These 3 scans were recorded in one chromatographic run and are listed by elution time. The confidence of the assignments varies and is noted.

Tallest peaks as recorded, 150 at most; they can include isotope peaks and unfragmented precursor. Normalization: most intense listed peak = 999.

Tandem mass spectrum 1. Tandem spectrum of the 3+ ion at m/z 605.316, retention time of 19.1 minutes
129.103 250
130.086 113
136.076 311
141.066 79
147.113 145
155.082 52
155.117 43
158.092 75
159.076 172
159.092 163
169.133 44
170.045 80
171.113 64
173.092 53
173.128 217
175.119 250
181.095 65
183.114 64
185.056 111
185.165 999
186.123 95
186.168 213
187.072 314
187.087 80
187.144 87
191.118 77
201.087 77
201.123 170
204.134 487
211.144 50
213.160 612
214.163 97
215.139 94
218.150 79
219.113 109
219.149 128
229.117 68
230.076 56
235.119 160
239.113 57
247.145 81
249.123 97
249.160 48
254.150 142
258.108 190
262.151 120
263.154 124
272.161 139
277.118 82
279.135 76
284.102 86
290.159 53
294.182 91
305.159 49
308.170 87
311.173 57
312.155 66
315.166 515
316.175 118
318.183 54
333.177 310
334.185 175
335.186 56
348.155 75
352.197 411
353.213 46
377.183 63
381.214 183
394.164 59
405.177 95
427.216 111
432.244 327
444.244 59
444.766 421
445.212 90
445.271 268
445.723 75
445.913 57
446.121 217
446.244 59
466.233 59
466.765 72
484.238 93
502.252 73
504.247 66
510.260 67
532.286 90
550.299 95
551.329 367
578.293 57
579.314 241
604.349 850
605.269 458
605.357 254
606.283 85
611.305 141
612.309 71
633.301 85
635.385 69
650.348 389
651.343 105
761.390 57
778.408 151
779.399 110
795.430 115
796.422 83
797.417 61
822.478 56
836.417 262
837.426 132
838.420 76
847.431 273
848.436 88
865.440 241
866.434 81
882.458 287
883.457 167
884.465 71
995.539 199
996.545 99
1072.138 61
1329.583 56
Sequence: LTHPTLDSLGEAFVEGK
ID confidence: firm, 99%
Formula: C81H128N20O27; Monoisotopic mass: 1812.9258 Da; Cleavages seen: 13 of 16
Fragment ions:
y1-H2O	129.103
y1-NH3	130.086
y1	147.113
y2-H2O	186.123
a2	187.144
y2	204.134
b2	215.139
int. GEA	258.108
y5^2	290.159
y3-H2O	315.166
int. AFV	318.183
y3	333.177
b3-H2O	334.185
b3-H2O isotope	335.186
int. EAF	348.155
b3	352.197
int. GEAF	405.177
int. PTLD	427.216
y4	432.244
y10-NH3^2	510.260
b5-H2O	532.286
b5	550.299
y5	579.314
y6	650.348
y7-H2O	761.390
b7	778.408
y7	779.399
y8	836.417
y8 isotope	837.426
b8-H2O	847.431
b8-H2O isotope	848.436
b8	865.440

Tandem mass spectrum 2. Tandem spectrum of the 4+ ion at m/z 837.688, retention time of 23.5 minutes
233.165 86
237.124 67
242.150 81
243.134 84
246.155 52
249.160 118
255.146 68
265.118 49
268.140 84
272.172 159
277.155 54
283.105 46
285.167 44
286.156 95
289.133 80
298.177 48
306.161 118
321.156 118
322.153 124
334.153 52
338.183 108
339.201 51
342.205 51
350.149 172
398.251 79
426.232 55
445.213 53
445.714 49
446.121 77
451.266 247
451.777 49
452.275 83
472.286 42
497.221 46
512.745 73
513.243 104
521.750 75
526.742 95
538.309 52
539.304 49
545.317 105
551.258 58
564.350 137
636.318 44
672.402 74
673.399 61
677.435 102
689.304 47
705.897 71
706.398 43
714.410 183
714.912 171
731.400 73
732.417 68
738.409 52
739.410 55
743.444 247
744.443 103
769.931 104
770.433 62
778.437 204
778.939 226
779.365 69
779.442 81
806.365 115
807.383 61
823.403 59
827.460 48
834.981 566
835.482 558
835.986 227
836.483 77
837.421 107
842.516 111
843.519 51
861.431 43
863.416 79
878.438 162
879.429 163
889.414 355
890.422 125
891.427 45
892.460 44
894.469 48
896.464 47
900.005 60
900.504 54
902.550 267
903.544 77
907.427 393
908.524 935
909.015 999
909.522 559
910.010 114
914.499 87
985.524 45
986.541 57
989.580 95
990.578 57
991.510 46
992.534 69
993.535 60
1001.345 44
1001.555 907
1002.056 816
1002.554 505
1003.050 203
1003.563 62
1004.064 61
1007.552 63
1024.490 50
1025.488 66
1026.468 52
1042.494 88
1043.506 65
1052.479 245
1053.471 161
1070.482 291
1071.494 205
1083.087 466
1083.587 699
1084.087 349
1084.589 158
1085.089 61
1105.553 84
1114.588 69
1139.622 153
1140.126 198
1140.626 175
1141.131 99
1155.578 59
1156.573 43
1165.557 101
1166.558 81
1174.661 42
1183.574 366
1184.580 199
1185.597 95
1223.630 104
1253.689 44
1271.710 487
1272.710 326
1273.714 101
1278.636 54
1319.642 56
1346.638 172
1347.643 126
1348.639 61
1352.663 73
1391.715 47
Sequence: SLLHSN(-nh3)GNTYLYWFLQRPGQSPQLLIYR
ID confidence: speculative, 35%
Alternatives: SLLHSNGN(-nh3)TYLYWFLQRPGQSPQLLIYR - speculative, 35%; another sequence or form - speculative, 30%
Positional isomers that this scan does not fully resolve.
Fragment ions under the best match:
int. TY-CO	237.124
int. LQ	242.150
int. YL-CO	249.160
int. TY	265.118
int. YL	277.155
int. QR	285.167
int. WF-CO	306.161
y2-NH3	321.156
int. YW-CO	322.153
int. WF	334.153
y2	338.183
int. PQL	339.201
int. YW	350.149
int. LQR	398.251
int. SPQL	426.232
b9-H2O^2	445.213
b9-H2O^2 isotope	445.714
b4	451.266
y7^2	451.777
int. YWF	497.221
b10-H2O^2	526.742
int. FLQR	545.317
y4	564.350
y5	677.435
y12-NH3^2	705.897
y12-NH3^2 isotope	706.398
y12^2	714.410
y12^2 isotope	714.912
y13-NH3^2	769.931
y13-NH3^2 isotope	770.433
y13^2	778.437
y13^2 isotope	778.939
y13^2 2nd isotope	779.442
y14^2	834.981
y14^2 isotope	835.482
y14^2 2nd isotope	835.986
y14^2 3rd isotope	836.483
a9	879.429
b9-H2O	889.414
b9-H2O isotope	890.422
b9-H2O 2nd isotope	891.427
y15-NH3^2	900.005
y15-NH3^2 isotope	900.504
y7	902.550
b9	907.427
y15^2	908.524
y8	989.580
y8 isotope	990.578
y16^2	1001.555
y16^2 isotope	1002.056
y16^2 2nd isotope	1002.554
y16^2 3rd isotope	1003.050
a10	1042.494
a10 isotope	1043.506
b10-H2O	1052.479
b10	1070.482
b10 isotope	1071.494
y17^2	1083.087
y17^2 isotope	1083.587
y17^2 2nd isotope	1084.087
y17^2 3rd isotope	1084.589
y18^2	1139.622
y18^2 isotope	1140.126
y18^2 2nd isotope	1140.626
y18^2 3rd isotope	1141.131
a11	1155.578
a11 isotope	1156.573
b11-H2O	1165.557
b11-H2O isotope	1166.558
y10	1174.661
b11	1183.574
b11 isotope	1184.580
y11-H2O	1253.689
y11	1271.710
y11 isotope	1272.710
y11 2nd isotope	1273.714
b12	1346.638
b12 isotope	1347.643
b12 2nd isotope	1348.639

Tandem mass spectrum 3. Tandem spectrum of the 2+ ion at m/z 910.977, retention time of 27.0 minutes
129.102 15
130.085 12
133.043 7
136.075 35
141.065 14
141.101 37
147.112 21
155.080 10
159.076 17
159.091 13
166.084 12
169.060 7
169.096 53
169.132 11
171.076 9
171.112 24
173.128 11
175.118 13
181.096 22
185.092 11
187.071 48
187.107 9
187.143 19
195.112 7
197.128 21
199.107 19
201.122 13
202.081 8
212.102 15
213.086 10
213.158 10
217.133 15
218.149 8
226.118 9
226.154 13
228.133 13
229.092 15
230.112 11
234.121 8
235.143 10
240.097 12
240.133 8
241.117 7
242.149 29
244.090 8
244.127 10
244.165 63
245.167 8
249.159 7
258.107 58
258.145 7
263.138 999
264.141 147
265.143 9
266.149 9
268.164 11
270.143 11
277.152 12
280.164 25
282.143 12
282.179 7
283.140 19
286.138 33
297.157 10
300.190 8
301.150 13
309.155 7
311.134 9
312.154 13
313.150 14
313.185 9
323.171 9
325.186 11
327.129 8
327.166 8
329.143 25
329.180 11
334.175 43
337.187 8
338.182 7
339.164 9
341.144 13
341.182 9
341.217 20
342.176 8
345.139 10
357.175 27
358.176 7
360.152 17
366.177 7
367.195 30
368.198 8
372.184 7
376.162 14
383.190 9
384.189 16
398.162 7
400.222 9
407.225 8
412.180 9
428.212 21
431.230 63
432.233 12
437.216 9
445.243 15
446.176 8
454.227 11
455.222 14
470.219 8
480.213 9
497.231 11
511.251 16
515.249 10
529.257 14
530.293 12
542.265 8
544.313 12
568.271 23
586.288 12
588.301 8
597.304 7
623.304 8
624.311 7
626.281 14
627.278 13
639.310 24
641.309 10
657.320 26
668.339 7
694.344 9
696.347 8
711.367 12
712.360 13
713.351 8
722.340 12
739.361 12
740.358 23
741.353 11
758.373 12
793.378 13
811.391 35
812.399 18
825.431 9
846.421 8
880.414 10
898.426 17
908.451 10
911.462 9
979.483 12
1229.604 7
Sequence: DAVAATGATASVIYVPAPF
ID confidence: firm, 99%
Formula: C84H129N19O26; Monoisotopic mass: 1819.9356 Da; Cleavages seen: 13 of 18
Fragment ions:
immonium Y	136.075
int. PA-CO	141.101
a2	159.076
y1	166.084
b2-H2O	169.060
int. PA	169.096
int. VP-CO	169.132
int. AV	171.112
b2	187.071
int. SV	187.107
int. VP	197.128
int. ATG-H2O	212.102
int. VI	213.158
int. AAT-H2O	226.118
int. ATG	230.112
int. AVA	242.149
int. AAT	244.127
int. IY-CO	249.159
a3	258.145
y2	263.138
y2 isotope	264.141
y2 2nd isotope	265.143
int. PAP	266.149
int. VPA	268.164
int. IY	277.152
int. SVI-H2O	282.179
b3	286.138
int. SVI	300.190
int. AATG	301.150
int. AVAA	313.185
a4	329.180
y3	334.175
b4-H2O	339.164
b4	357.175
b4 isotope	358.176
b5	428.212
y4	431.230
y4 isotope	432.233
b6-H2O	511.251
b6	529.257
y5	530.293
b7-H2O	568.271
b7	586.288
b8-H2O	639.310
b8	657.320
b9-H2O	740.358
b9	758.373
b10-H2O	811.391
b10-H2O isotope	812.399
b11-H2O	898.426

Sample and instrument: Enzymatic digestion was performed using trypsin. Note that the data were acquired on Q Exactive with HCD fragmentation.